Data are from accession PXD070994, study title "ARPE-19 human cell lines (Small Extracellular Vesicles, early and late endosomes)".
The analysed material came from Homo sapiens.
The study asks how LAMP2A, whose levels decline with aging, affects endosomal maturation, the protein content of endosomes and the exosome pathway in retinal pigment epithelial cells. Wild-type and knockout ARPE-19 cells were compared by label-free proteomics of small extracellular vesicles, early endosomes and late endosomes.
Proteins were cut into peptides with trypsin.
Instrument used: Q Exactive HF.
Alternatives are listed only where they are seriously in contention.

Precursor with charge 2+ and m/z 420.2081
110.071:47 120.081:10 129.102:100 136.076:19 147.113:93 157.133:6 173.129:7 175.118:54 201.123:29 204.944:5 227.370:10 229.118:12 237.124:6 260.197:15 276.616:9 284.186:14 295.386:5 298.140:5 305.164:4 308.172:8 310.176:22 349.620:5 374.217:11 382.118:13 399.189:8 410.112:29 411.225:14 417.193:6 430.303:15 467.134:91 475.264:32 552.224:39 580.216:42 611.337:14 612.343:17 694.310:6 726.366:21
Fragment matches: 147.11 [y(1)], 260.20 [y(2)], 430.30 [y(4)], 284.19 [y(5)++], 410.11 [b(3)], 467.13 [b(4)], 580.22 [b(5)], 129.10 [y(1)-H2O], 382.12 [a(3)], 552.22 [a(5)], 308.17 [int HGI], 110.07 [imm(H)]
ID: C(pyrocam)EHGIIK (0.75)
Measured neutral mass: 838.402 Da